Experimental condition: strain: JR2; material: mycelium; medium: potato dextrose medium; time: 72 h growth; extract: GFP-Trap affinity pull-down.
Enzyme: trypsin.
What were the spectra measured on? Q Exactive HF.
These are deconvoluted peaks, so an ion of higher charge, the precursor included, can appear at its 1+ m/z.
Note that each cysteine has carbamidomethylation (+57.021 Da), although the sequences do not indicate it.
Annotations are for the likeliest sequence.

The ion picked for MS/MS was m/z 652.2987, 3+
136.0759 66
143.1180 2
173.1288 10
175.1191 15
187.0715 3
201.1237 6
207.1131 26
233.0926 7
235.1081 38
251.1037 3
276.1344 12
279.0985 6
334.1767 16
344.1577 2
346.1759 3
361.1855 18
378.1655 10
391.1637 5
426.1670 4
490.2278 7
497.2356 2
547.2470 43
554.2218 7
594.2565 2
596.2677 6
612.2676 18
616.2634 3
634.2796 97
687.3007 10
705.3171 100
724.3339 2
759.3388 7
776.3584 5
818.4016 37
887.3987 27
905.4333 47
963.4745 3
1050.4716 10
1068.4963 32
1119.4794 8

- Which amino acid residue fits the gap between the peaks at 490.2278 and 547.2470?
  Measured gap 57.0192 versus residue mass 57.0215: a match to glycine (G).

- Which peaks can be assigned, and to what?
  175.1191 -> y(1); 361.1855 -> y(3); 490.2278 -> y(4); 547.2470 -> y(5); 634.2796 -> y(6); 705.3171 -> y(7); 818.4016 -> y(8); 905.4333 -> y(9); 1068.4963 -> y(10); 235.1081 -> b(2); 334.1767 -> b(3); 497.2356 -> b(4); 612.2676 -> b(5); 759.3388 -> b(6); 887.3987 -> b(7); 344.1577 -> y(3)-17; 616.2634 -> y(6)-18; 687.3007 -> y(7)-18; 594.2565 -> b(5)-18; 1119.4794 -> b(9)-18; 207.1131 -> a(2); 173.1288 -> internal SL-28; 187.0715 -> internal GE; 201.1237 -> internal SL; 233.0926 -> internal YS-18; 251.1037 -> internal YS; 276.1344 -> internal FQ; 279.0985 -> internal YD; 378.1655 -> internal VYD; 391.1637 -> internal DFQ; 426.1670 -> internal YDF; 554.2218 -> internal YDFQ; 136.0759 -> imm. Y

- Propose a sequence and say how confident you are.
  YAVYDFQYSLASGEGER, probability 99%

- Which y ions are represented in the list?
  y1, y3, y4, y5, y6, y7, y8, y9 and y10.

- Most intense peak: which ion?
  Peak at m/z 705.3171, assigned y(7): the last 7 residues (ASGEGER), charge 1+.

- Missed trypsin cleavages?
  No.